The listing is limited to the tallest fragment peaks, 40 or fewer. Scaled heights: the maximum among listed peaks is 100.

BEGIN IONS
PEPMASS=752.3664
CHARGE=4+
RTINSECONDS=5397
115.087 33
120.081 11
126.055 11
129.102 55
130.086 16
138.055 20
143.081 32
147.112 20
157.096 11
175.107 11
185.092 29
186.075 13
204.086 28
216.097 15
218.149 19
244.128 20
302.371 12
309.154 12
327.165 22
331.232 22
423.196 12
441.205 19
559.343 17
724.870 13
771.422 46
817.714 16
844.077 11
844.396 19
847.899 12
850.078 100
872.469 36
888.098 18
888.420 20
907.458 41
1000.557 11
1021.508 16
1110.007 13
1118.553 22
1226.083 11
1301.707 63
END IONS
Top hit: AATTNPSQGEDLKMDEGNFKTPDIDLAK, 0.90
Mass error: +2.6 ppm | Bond coverage: 12 of 27 | Protein: Neural cell adhesion molecule 1 (Ncam1, P13595) | Location: 1010-1037 | Species: Mus musculus | Residues the ladder does not order: S7-F19, P22-D23, I24-D25
Fragment assignments: 115.087 is a(2)+, 120.081 is immonium F, 129.102 is y(1)-H2O+, 130.086 is y(1)-NH3+, 143.081 is b(2)+, 147.112 is y(1)+, 157.096 is int. PS-CO, 185.092 is int. PS, 216.097 is int. TN, 218.149 is y(2)+, 244.128 is b(3)+, 327.165 is b(4)-H2O+, 331.232 is y(3)+, 441.205 is b(5)-H2O+, 559.343 is y(5)+, 771.422 is y(7)+, 850.078 is y(23)+++, 872.469 is y(8)+, 888.098 is y(24)+++, 888.420 is y(24)+++ M+1, 1000.557 is y(9)+, 1110.007 is b(21)-NH3++, 1226.083 is y(22)++

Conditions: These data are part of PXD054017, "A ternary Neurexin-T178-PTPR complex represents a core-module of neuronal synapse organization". Species in the dataset: Mus musculus and Rattus norvegicus. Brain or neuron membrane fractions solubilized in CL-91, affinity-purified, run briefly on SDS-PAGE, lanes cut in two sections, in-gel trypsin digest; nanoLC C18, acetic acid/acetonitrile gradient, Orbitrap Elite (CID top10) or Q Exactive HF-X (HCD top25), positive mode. The proteins underwent trypsin digestion. Frag. method: HCD.